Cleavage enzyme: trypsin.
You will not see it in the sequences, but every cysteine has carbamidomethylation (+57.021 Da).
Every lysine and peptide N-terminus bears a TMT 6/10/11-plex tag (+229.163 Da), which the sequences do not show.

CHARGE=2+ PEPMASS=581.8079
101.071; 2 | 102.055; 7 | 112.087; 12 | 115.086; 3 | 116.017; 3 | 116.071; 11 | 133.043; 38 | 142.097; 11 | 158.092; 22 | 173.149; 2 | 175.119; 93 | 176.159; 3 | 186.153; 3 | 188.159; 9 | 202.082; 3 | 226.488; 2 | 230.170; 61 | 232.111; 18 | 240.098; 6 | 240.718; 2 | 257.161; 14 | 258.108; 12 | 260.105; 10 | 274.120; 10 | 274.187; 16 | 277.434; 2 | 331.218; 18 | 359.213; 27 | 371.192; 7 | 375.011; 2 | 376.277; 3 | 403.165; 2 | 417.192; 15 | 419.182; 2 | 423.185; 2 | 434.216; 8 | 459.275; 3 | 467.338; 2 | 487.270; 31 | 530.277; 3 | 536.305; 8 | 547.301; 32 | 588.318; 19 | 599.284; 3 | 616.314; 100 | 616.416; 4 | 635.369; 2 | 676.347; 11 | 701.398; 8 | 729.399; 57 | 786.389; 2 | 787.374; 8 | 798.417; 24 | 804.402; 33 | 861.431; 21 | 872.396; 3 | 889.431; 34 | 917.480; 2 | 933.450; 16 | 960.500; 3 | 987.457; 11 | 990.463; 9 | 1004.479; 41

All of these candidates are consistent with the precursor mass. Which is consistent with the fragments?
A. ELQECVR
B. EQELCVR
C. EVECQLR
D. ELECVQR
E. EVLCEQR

Selected: B, EQELCVR.

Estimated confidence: 0.99
Fragment ions: 101.071 is imm Q; 102.055 is imm E; 112.087 is imm R-NH3; 133.043 is imm C(cam); 158.092 is y1-NH3; 175.119 is y1; 230.170 is cleaved tag; 232.111 is internal CV-CO; 240.098 is internal QE-H2O; 257.161 is y2-NH3; 258.108 is internal QE; 260.105 is internal CV; 274.120 is internal LC; 274.187 is y2; 331.218 is a1; 359.213 is b1; 371.192 is internal QEL; 403.165 is internal ELC; 417.192 is y3-NH3; 434.216 is y3; 459.275 is a2; 487.270 is b2; 530.277 is y4-NH3; 547.301 is y4; 588.318 is a3; 599.284 is b3-NH3; 616.314 is b3; 676.347 is y5; 729.399 is b4; 786.389 is y6-H2O; 787.374 is y6-NH3; 804.402 is y6; 861.431 is a5; 872.396 is b5-NH3; 889.431 is b5